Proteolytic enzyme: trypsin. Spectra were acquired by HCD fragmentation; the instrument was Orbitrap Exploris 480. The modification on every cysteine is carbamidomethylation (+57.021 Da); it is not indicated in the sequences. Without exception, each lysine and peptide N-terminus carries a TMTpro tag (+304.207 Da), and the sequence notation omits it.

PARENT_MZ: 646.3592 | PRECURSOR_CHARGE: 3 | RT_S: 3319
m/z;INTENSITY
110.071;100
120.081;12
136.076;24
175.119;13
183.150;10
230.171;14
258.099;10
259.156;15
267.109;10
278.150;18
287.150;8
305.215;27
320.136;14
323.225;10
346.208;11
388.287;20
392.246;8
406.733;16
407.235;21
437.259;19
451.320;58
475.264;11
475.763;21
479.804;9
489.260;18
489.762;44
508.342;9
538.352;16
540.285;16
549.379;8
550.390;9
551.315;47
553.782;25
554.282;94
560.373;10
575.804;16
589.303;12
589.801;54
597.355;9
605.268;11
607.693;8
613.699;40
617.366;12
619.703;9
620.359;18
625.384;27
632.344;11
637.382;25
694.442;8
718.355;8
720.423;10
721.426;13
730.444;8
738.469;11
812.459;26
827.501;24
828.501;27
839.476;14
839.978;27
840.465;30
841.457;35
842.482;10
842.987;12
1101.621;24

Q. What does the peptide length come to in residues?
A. The peptide is 11 residues long.

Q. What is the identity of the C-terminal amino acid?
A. K (lysine).

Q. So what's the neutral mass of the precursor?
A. 1936.056 Da = 3 × (m/z − 1.00728).

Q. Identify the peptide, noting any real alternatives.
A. RTELS(ph)IDISSK
Assignment confidence: near certain
Other contenders: none close

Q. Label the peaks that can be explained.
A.
* 305.22 = tag ion
* 346.21 = b3++
* 437.26 = b5-H3PO4++
* 451.32 = y1+
* 538.35 = y2+
* 551.32 = b7-H3PO4++
* 613.70 = prec-H3PO4+++
* 625.38 = y3+
* 738.47 = y4+
* 1101.62 = b7-H3PO4+